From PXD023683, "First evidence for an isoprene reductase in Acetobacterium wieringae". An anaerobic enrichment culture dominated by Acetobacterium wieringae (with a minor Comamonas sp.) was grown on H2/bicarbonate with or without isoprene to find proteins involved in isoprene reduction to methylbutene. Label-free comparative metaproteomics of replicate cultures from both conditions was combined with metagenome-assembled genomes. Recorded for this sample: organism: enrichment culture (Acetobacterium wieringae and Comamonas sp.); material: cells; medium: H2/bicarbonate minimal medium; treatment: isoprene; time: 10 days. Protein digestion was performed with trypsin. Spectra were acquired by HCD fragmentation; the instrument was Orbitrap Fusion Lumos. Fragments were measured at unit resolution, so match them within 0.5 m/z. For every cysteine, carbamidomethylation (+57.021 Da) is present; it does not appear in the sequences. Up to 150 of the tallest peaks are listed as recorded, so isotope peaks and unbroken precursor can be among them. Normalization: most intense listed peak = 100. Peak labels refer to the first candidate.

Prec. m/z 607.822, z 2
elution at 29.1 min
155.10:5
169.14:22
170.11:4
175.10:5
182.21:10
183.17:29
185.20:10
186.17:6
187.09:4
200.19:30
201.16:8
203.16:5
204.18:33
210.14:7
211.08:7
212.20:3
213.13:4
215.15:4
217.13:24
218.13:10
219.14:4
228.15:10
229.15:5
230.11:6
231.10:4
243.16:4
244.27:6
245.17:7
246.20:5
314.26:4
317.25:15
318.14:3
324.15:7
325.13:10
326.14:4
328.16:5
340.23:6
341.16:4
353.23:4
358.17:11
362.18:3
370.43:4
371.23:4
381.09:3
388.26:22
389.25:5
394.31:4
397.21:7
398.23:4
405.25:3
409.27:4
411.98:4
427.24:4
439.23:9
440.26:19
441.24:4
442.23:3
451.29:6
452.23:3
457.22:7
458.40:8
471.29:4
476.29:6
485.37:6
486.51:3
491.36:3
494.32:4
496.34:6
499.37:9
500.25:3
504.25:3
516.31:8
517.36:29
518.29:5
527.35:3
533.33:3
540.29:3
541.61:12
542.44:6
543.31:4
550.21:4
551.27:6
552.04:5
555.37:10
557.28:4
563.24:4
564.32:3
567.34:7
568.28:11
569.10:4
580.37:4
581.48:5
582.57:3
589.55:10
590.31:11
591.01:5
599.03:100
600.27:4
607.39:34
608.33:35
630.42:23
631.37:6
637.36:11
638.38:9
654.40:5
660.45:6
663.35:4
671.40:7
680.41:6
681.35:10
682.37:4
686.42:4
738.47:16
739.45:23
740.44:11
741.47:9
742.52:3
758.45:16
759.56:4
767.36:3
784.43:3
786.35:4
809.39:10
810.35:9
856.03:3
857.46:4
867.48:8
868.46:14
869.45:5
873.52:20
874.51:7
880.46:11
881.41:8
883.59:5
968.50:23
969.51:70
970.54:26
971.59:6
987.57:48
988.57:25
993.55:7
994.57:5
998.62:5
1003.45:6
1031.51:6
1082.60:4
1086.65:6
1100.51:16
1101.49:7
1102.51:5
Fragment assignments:
204.18 y2 +GK
317.25 y3 +L
388.26 y4 +A
517.36 y5 +E
630.42 y6 +I
758.45 y7 +Q
873.52 y8 +D
987.57 y9 +N
1086.65 y10 +V
228.15 b2 +QV
457.22 b4 +ND
499.37 y5-H2O
210.14 b2-H2O
211.08 b2-NH3
325.13 b3-NH3
439.23 b4-H2O
440.26 b4-NH3
567.34 b5-H2O
568.28 b5-NH3
680.41 b6-H2O
681.35 b6-NH3
809.39 b7-H2O
880.46 b8-H2O
993.55 b9-H2O
200.19 a2
314.26 a3
599.03 p-H2O++
389.25 y4 iso1
441.24 b4-NH3 iso1
518.29 y5 iso1
569.10 b5-NH3 iso1
631.37 y6 iso1
682.37 b6-NH3 iso1
759.56 y7 iso1
874.51 y8 iso1
988.57 y9 iso1
Suggested sequence: QVNDQIEALGK, high
Mods: none
Molecular formula: C51H87N15O19
Calculated monoisotopic mass: 1213.6303 Da
Intensity explained: 38%
Backbone bonds with an ion: 9 of 10
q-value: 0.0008